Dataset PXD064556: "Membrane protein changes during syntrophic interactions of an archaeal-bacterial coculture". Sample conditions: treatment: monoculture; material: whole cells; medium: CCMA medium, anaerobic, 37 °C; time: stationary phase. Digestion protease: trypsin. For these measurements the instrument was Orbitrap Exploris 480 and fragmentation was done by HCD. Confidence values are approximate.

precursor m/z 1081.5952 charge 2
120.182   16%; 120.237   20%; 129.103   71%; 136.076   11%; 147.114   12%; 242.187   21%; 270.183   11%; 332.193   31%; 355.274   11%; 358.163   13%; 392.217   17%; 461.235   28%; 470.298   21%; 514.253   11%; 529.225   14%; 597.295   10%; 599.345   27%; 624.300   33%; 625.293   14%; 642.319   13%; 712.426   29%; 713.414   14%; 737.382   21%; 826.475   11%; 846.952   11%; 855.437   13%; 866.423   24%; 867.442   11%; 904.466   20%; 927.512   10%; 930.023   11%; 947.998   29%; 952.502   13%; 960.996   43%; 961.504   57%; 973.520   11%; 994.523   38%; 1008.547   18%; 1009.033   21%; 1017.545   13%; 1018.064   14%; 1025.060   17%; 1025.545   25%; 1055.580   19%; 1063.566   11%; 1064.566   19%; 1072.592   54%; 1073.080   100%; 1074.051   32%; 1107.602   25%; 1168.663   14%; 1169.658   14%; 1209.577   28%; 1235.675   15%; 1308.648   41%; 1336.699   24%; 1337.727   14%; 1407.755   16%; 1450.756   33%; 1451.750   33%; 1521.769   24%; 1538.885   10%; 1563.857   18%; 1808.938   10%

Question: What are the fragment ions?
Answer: 147.114 = y1 +K | 332.193 = y3 +NA | 461.235 = y4 +E | 624.300 = y5 +Y | 737.382 = y6 +L | 866.423 = y7 +E | 994.523 = y8 +K | 1107.602 = y9 +I | 1235.675 = y10 +Q | 1336.699 = y11 +T | 1450.756 = y12 +N | 1563.857 = y13 +I | 846.952 = y14²⁺ +E | 904.466 = y15²⁺ +D | 960.996 = y16²⁺ +L | 1025.060 = y17²⁺ +K | 242.187 = b2 +IK | 355.274 = b3 +L | 470.298 = b4 +D | 599.345 = b5 +E | 712.426 = b6 +I | 826.475 = b7 +N | 927.512 = b8 +T | 1055.580 = b9 +Q | 1168.663 = b10 +I | 713.414 = b12²⁺ +KE | 1538.885 = b13 +L | 1008.547 = b17²⁺ | 129.103 = y1-H2O | 952.502 = y16-NH3²⁺ | 1072.592 = p-H2O²⁺ | 1073.080 = p-NH3²⁺ | 358.163 = internal LDE | 136.076 = immonium Y | 961.504 = y16²⁺ 13C | 1169.658 = b10 13C | 1451.750 = y12 13C

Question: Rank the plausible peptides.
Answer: IKLDEINTQIKELYENAK
Reliability: 0.99

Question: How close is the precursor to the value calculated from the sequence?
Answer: Theory gives m/z 1081.5888; the error is then +5.9 ppm.

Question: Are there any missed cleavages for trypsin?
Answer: The number of missed sites is 2: after K2 and K11.

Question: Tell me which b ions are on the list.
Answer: b2, b3, b4, b5, b6, b7, b8, b9, b10, b12, b13 and b17.

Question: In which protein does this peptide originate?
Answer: Phosphoserine phosphatase (MMP0542, Q6LZT1, Methanococcus maripaludis), residues 17 to 34.